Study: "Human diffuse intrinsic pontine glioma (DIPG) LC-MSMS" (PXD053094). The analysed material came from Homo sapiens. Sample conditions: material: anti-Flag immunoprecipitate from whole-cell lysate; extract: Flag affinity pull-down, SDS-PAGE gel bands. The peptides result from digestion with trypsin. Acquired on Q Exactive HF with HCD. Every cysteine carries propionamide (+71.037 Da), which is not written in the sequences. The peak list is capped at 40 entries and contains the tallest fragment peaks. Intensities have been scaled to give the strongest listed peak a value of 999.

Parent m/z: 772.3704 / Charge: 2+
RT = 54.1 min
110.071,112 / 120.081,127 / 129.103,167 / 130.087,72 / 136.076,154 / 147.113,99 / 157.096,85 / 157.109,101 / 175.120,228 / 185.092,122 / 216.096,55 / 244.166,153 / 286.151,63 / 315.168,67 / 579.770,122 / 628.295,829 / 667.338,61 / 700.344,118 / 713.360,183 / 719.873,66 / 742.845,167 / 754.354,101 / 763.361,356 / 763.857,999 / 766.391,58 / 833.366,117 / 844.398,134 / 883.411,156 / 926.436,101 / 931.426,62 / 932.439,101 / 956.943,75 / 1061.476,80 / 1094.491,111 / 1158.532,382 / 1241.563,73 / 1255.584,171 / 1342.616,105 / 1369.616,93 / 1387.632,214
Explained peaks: y1 at 175.120, y5 at 700.344, y7 at 926.436, y11 at 1387.632, b7 at 844.398, b8 at 931.426, b9 at 1094.491, b10 at 1241.563, b11 at 1369.616, y1-H2O at 157.109, y2-NH3 at 286.151, precursor-H2O 2+ at 763.361, precursor-NH3 2+ at 763.857, internal PS-CO at 157.096, internal PS at 185.092, imm F at 120.081, imm Y at 136.076
Proposed sequence: RPSNYPESYFQR
Certainty: almost certain, 99%
Formula: C69H98N20O21; Calculated mass: 1542.7215 Da; Matched intensity: 47%; From protein: WASH complex subunit 5 (WASHC5, Q12768); Protein positions: 203-214; Order not shown by the fragments: P2-Y5, P6-E7